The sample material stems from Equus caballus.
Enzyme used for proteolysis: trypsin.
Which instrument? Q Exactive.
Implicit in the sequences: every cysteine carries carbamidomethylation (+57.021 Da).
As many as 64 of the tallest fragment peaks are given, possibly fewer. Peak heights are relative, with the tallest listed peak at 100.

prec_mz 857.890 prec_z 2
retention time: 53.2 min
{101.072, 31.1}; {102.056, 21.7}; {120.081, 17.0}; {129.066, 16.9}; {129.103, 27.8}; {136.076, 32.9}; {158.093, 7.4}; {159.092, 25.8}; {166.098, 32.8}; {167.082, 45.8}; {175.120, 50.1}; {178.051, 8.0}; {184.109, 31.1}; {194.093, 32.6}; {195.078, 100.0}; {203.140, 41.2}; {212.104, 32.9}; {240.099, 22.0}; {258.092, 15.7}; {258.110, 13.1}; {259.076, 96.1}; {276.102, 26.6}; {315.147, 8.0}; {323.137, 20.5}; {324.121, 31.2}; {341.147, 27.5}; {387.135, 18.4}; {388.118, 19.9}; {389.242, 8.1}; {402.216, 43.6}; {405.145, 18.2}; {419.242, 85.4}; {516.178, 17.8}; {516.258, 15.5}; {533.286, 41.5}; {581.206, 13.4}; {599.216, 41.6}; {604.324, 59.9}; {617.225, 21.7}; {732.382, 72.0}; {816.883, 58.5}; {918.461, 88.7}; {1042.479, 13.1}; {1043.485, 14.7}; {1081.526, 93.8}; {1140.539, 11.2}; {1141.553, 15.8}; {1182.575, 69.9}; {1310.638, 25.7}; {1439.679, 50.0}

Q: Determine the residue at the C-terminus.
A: Residue: arginine (R).

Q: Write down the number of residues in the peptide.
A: Residue count: 13.

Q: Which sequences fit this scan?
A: QM[+15.9949]EQTYWQANPFR (very strong, 99%)

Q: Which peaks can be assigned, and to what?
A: a1 101.072 | imm E 102.056 | imm F 120.081 | imm Y 136.076 | y1-NH3 158.093 | imm W 159.092 | y1 175.120 | b2-CH4SO 212.104 | internal-EQ-H2O 240.099 | b2-H2O 258.092 | internal-EQ 258.110 | b2-NH3 259.076 | b2 276.102 | internal-WQ 315.147 | b3-CH4SO 341.147 | b3-H2O 387.135 | b3-NH3 388.118 | y3-NH3 402.216 | b3 405.145 | y3 419.242 | b4-NH3 516.178 | y4-NH3 516.258 | y4 533.286 | y5 604.324 | b5-NH3 617.225 | y6 732.382 | y7 918.461 | y8 1081.526 | y9 1182.575 | y10 1310.638 | y11 1439.679

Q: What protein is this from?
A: Cartilage oligomeric matrix protein (COMP, F6U3D3), residues 620 to 632.

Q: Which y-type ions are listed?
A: y1, y3, y4, y5, y6, y7, y8, y9, y10 and y11.